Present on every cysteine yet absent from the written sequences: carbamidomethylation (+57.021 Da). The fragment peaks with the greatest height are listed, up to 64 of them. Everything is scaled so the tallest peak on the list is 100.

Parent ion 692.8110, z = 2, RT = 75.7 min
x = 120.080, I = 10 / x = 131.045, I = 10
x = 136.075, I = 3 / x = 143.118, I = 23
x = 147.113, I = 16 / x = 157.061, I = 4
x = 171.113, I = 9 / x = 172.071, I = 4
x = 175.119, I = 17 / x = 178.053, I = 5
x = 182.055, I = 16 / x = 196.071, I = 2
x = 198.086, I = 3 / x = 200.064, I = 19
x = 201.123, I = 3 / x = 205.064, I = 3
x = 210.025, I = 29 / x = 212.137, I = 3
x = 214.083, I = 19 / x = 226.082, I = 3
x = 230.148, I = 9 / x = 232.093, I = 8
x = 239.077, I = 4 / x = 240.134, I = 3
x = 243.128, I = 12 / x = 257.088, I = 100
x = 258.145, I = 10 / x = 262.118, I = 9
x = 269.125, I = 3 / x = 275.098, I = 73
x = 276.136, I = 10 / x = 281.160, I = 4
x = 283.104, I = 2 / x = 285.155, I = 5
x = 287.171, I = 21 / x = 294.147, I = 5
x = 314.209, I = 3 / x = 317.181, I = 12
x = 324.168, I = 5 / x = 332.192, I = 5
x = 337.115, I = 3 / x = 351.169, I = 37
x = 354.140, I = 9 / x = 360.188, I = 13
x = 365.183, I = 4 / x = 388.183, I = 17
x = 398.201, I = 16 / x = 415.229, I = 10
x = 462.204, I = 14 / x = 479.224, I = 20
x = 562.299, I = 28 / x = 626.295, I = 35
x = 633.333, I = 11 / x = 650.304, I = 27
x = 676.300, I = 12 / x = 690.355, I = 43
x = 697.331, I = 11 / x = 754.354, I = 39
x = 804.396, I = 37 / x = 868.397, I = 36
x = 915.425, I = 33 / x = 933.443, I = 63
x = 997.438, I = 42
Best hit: (carb)-SSGIENGAFQGM(ox)K [fairly confident, 90%]
Modified residues: carbamylation on the N-terminus and oxidation on M12
Formula: C56H89N17O22S
Matched intensity: 73%
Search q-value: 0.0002
From protein: Decorin (DCN, P07585)
Organism: Homo sapiens
Observed mass: 1383.607 Da
Assigned peaks:
x = 120.080, I = 10, annotation = Imm-F / x = 131.045, I = 10, annotation = b1
x = 136.075, I = 3, annotation = ? / x = 143.118, I = 23, annotation = internal-GI-CO
x = 147.113, I = 16, annotation = y1 / x = 157.061, I = 4, annotation = ?
x = 171.113, I = 9, annotation = internal-GI / x = 172.071, I = 4, annotation = internal-NG
x = 175.119, I = 17, annotation = ? / x = 178.053, I = 5, annotation = ?
x = 182.055, I = 16, annotation = ? / x = 196.071, I = 2, annotation = ?
x = 198.086, I = 3, annotation = ? / x = 200.064, I = 19, annotation = b2-H2O
x = 201.123, I = 3, annotation = ? / x = 205.064, I = 3, annotation = internal-GM(ox)
x = 210.025, I = 29, annotation = ? / x = 212.137, I = 3, annotation = ?
x = 214.083, I = 19, annotation = ? / x = 226.082, I = 3, annotation = ?
x = 230.148, I = 9, annotation = y2-CH4SO / x = 232.093, I = 8, annotation = ?
x = 239.077, I = 4, annotation = ? / x = 240.134, I = 3, annotation = internal-SGI-H2O
x = 243.128, I = 12, annotation = ? / x = 257.088, I = 100, annotation = b3-H2O
x = 258.145, I = 10, annotation = internal-SGI / x = 262.118, I = 9, annotation = ?
x = 269.125, I = 3, annotation = ? / x = 275.098, I = 73, annotation = b3
x = 276.136, I = 10, annotation = y2-H2O / x = 281.160, I = 4, annotation = ?
x = 283.104, I = 2, annotation = ? / x = 285.155, I = 5, annotation = ?
x = 287.171, I = 21, annotation = y3-CH4SO / x = 294.147, I = 5, annotation = y2
x = 314.209, I = 3, annotation = ? / x = 317.181, I = 12, annotation = ?
x = 324.168, I = 5, annotation = ? / x = 332.192, I = 5, annotation = ?
x = 337.115, I = 3, annotation = ? / x = 351.169, I = 37, annotation = y3
x = 354.140, I = 9, annotation = ? / x = 360.188, I = 13, annotation = a4
x = 365.183, I = 4, annotation = ? / x = 388.183, I = 17, annotation = b4
x = 398.201, I = 16, annotation = ? / x = 415.229, I = 10, annotation = y4-CH4SO
x = 462.204, I = 14, annotation = y4-NH3 / x = 479.224, I = 20, annotation = y4
x = 562.299, I = 28, annotation = y5-CH4SO / x = 626.295, I = 35, annotation = y5
x = 633.333, I = 11, annotation = y6-CH4SO / x = 650.304, I = 27, annotation = ?
x = 676.300, I = 12, annotation = ? / x = 690.355, I = 43, annotation = y7-CH4SO
x = 697.331, I = 11, annotation = y6 / x = 754.354, I = 39, annotation = y7
x = 804.396, I = 37, annotation = y8-CH4SO / x = 868.397, I = 36, annotation = y8
x = 915.425, I = 33, annotation = ? / x = 933.443, I = 63, annotation = y9-CH4SO
x = 997.438, I = 42, annotation = y9

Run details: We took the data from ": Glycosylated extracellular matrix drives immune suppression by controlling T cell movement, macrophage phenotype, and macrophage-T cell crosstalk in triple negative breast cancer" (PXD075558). Species sampled: Homo sapiens. The peptides result from digestion with trypsin. Run on Q Exactive.